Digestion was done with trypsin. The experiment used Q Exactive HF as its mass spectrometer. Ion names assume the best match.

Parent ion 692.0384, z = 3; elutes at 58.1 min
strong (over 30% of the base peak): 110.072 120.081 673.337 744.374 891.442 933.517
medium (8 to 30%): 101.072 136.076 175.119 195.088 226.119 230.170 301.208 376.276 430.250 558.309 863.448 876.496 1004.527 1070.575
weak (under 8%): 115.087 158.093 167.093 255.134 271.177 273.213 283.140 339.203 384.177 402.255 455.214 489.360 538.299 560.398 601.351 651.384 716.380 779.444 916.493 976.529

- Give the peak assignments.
  175.119 is y1 | 538.299 is y4 | 651.384 is y5 | 779.444 is y6 | 876.496 is y7 | 933.517 is y8 | 1070.575 is y9 | 301.208 is b1 | 430.250 is b2 | 558.309 is b3 | 673.337 is b4 | 744.374 is b5 | 891.442 is b6 | 1004.527 is b7 | 158.093 is y1-NH3 | 271.177 is y2-NH3 | 916.493 is y8-NH3 | 273.213 is a1 | 402.255 is a2 | 716.380 is a5 | 863.448 is a6 | 976.529 is a7 | 167.093 is HG-CO internal | 195.088 is HG internal | 226.119 is PQ internal | 283.140 is GPQ internal | 339.203 is PQL internal | 101.072 is Q immonium | 110.072 is H immonium | 120.081 is F immonium | 136.076 is Y immonium | 230.170 is intact tag

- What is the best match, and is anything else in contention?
  (tmt)-AEQDAFIHGPQLSYLR
Est. probability: 99%

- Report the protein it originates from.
  Keratocan (Kera, O35367), residues 310 to 325.

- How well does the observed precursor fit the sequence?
  The calculated m/z equals 692.0355; accordingly, the error equals +4.2 ppm.

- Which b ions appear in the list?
  b1, b2, b3, b4, b5, b6 and b7.

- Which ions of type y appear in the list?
  y1, y4, y5, y6, y7, y8 and y9.